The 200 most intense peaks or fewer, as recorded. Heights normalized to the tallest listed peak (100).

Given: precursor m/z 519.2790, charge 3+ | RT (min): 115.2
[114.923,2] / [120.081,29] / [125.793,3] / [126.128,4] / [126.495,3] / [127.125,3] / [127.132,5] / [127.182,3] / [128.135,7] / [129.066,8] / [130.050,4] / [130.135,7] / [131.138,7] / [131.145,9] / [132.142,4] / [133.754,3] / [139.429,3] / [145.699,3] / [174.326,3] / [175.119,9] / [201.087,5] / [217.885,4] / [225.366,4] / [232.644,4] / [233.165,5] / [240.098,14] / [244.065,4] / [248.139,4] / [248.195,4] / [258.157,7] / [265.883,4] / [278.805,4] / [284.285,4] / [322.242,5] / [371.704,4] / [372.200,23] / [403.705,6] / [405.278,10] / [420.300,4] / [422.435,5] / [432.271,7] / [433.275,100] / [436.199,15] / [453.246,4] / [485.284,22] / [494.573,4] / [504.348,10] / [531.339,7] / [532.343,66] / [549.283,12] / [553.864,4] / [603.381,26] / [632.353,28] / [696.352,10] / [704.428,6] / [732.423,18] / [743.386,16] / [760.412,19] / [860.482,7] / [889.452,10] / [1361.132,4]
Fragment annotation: y1 (175.119); y3 (436.199); y4 (549.283); y5 (696.352); b1 (433.275); b2 (532.343); b3 (603.381); b4 (732.423); b5 (860.482); y2-CH4SO (258.157); y3-CH4SO (372.200); y4-CH4SO (485.284); y5-CH4SO (632.353); y6-CH4SO (760.412); y7-CH4SO (889.452); a1 (405.278); a2 (504.348); a4 (704.428); internal-AE (201.087); imm F (120.081); reporter ion (126.128); reporter ion (127.125); reporter ion (127.132); reporter ion (128.135); reporter ion (130.135); reporter ion (131.138); reporter ion (131.145); reporter ion (132.142)
Candidate: [TMTpro]-QVAEQFLNM[Oxidation]R (very high)
Mass error: +0.2 ppm
Backbone bonds with an ion: 8 of 9
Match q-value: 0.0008
Source protein: Cytochrome b-c1 complex subunit 2, mitochondrial (Uqcrc2, Q9DB77)
Measured neutral mass: 1554.815 Da
Order not shown by the fragments: N8-M9

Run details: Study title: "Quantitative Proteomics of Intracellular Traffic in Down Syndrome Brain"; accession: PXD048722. Sample from Mus musculus. Sample details: strain: Ts65Dn x B6C3F1 offspring; material: cerebral cortex synaptic fraction; extract: Triton-insoluble synaptic fraction. The protein sample was treated with trypsin for digestion. Analysis was carried out on Orbitrap Fusion.